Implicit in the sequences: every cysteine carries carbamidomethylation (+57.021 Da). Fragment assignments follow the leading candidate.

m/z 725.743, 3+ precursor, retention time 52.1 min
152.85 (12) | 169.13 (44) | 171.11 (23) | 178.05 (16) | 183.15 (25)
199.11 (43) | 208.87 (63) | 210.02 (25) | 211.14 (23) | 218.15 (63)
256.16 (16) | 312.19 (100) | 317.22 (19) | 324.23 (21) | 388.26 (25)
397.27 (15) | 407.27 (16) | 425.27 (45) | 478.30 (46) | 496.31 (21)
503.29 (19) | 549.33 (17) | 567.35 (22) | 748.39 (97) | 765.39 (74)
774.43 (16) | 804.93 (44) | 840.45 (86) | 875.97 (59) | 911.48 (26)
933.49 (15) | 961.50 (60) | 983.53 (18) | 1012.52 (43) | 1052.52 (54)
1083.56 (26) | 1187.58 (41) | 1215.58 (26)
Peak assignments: {"y2 +AK": 218.15, "y3 +V": 317.22, "y4 +A": 388.26, "y5 +D": 503.29, "y8 +AVT": 774.43, "y9 +H": 911.48, "y11 +AT": 1083.56, "y16^2": 748.39, "y17^2 +L": 804.93, "y18^2 +A": 840.45, "y19^2 +A": 875.97, "b2 +TP": 199.11, "b3 +L": 312.19, "b4 +L": 425.27, "b5 +A": 496.31, "b6 +A": 567.35, "b4-18": 407.27, "b5-18": 478.30, "b6-18": 549.33, "a2": 171.11, "int PL-28": 183.15, "int PL": 211.14, "int LAA": 256.16, "int PLL": 324.23}
Likeliest peptide: TPLLAALGAGNLATHAVTDAVAK
Estimated confidence: 0.99
Elemental formula: C96H163N27O30; Calculated mass: 2174.2059 Da; Backbone bonds with an ion: 13 of 22; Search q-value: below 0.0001; Protein: Membrane spanning protein (RAM_02195, A0A9R0NQV5); Species: Amycolatopsis mediterranei; Observed mass: 2174.207 Da
Likely also present: FYFRPGNLGYPVFDTAVGR (3+, m/z 726.04): y7 765.39, y9 961.50, b9 1052.52, b10 1215.58

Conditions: Organism: Amycolatopsis mediterranei S699. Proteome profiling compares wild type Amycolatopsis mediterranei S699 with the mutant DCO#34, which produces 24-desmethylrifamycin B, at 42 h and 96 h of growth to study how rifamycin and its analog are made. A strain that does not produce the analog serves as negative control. Sample details: material: cells. Digestion enzyme: trypsin. MS used: Q Exactive.